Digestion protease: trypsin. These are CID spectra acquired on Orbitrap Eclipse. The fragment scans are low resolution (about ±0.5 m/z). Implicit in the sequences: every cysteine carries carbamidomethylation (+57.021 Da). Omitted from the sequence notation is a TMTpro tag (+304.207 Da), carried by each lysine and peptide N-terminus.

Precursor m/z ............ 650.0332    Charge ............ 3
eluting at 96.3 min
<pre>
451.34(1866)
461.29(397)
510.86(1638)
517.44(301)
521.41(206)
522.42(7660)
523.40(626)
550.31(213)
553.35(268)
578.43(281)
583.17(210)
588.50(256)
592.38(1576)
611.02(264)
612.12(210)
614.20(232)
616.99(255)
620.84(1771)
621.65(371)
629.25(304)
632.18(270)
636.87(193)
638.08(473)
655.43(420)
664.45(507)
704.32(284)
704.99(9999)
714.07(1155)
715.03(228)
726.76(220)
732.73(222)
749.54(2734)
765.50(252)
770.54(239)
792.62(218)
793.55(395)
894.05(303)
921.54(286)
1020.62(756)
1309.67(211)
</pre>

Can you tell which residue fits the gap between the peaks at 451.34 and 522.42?
The step is 71.08; alanine (A) has residue mass 71.04 and matches it.

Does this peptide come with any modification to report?
No modification to report.

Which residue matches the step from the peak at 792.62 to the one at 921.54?
The gap equals 128.92 and corresponds to glutamate (E), which has a residue mass of 129.04.

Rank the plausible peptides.
GSTLEEVYGSVAK
Posterior probability: 99%
Alternative assignments: none close

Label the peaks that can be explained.
y1+ at 451.34, b6++ at 461.29, b7++ at 510.86, y2+ at 522.42, y2+ isotope at 523.40, b3+ at 550.31, b8++ at 592.38, b9++ at 620.84, b10-H2O++ at 655.43, b10++ at 664.45, b11-H2O++ at 704.99, b11++ at 714.07, b12++ at 749.54, y5+ at 765.50, b5+ at 792.62, b6+ at 921.54, b7+ at 1020.62, b10-H2O+ at 1309.67